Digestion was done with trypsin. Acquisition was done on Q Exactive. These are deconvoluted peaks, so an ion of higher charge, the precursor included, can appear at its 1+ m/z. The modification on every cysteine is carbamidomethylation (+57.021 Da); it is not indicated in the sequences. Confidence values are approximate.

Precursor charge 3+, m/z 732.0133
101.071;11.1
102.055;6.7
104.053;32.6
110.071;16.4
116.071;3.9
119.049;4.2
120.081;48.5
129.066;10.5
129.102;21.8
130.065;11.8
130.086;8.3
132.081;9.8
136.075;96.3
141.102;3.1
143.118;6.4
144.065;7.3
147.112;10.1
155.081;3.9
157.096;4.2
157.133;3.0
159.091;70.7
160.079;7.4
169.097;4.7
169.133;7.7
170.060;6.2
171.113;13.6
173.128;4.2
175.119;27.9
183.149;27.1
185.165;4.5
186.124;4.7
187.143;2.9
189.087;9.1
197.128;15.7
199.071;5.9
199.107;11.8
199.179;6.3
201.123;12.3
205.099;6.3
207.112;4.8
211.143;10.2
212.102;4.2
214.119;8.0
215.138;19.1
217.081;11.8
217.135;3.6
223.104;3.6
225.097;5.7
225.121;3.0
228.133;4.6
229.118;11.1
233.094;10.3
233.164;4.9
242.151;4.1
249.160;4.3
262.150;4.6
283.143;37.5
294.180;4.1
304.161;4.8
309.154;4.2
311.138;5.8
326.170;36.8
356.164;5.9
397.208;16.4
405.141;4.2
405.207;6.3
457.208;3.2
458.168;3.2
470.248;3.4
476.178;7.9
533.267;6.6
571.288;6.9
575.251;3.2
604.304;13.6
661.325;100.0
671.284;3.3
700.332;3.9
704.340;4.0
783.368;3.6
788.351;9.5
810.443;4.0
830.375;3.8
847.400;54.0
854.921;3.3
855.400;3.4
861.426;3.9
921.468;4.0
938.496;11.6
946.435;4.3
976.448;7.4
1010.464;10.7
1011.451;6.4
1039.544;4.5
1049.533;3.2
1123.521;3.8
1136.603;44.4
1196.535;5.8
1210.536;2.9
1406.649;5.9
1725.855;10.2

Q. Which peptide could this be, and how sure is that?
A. DTMGAVNVPIDAYWGAQTER (0.99)

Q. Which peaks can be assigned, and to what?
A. 661.325 (y6), 136.075 (imm. Y), 159.091 (imm. W), 847.400 (y7), 326.170 (internal-PID), 104.053 (imm. M), 175.119 (y1), 183.149 (internal-PI-CO), 397.208 (internal-PIDA), 197.128 (internal-VP), 171.113 (internal-AV), 604.304 (y5), 201.123 (internal-ID-CO), 217.081 (b2), 229.118 (internal-ID), 101.071 (imm. Q), 1010.464 (y8), 129.066 (internal-GA), 233.094 (internal-TM), 211.143 (internal-PI), 788.351 (b8), 189.087 (a2), 214.119 (internal-VN), 476.178 (b5), 169.133 (internal-VP-CO), 102.055 (imm. E), 533.267 (y4), 143.118 (internal-AV-CO), 405.207 (y3), 205.099 (internal-TM-CO), 199.071 (b2-H2O), 1406.649 (y12), 1196.535 (y10), 304.161 (y2), 186.124 (internal-VN-CO), 228.133 (internal-GAV), 405.141 (b4), 830.375 (y7-NH3), 671.284 (b7-H2O), 575.251 (b6), 458.168 (b5-H2O)

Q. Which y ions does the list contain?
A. y1, y2, y3, y4, y5, y6, y7, y8, y10 and y12.

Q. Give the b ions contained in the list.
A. b2, b4, b5, b6 and b8.

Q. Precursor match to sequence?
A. Calculation gives m/z 732.0126, hence an error of +0.9 ppm.

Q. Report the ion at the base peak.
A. That's y6 at m/z 661.325, in other words the last 6 residues (GAQTER), charge 1+.